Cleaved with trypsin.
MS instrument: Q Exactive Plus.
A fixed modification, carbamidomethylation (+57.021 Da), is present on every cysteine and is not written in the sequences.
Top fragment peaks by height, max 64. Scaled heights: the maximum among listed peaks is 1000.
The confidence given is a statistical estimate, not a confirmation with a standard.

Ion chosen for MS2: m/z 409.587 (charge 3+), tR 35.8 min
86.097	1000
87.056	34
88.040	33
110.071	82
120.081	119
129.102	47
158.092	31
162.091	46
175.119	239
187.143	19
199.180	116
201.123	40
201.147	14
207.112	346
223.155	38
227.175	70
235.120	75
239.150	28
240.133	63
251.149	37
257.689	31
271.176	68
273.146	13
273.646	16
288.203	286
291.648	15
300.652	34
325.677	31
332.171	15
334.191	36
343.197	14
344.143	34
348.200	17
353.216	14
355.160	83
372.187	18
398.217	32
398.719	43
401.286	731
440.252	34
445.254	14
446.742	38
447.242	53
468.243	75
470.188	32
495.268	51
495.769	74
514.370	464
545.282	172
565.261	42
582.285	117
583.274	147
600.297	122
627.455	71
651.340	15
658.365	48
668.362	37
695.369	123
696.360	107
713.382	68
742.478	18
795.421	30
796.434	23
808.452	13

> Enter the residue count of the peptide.
The peptide has 10 residues.

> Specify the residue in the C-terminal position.
Arginine (R).

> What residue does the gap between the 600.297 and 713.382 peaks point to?
The distance between the peaks is 113.085, which fits the residue mass of leucine or isoleucine (L/I), 113.084.

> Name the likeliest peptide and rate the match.
QKDIDILIIR, probability 99%

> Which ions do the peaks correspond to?
imm(L/I): 86.097
imm(D): 88.040
b2-H2O 2+: 120.081
y1-NH3: 158.092
y1: 175.119
int IL-CO: 199.180
y3 2+: 201.147
int IL: 227.175
b2-H2O: 239.150
b2-NH3: 240.133
y4 2+: 257.689
y2-NH3: 271.176
y2: 288.203
b5-H2O 2+: 291.648
b5 2+: 300.652
int DID: 344.143
b3-NH3: 355.160
b3: 372.187
y3: 401.286
b4-NH3: 468.243
y4: 514.370
b5-H2O: 582.285
b5-NH3: 583.274
b5: 600.297
y5: 627.455
b6-H2O: 695.369
b6-NH3: 696.360
b6: 713.382
y6: 742.478
b7-H2O: 808.452

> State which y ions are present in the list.
y1, y2, y3, y4, y5 and y6.

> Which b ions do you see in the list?
b3, b5 and b6.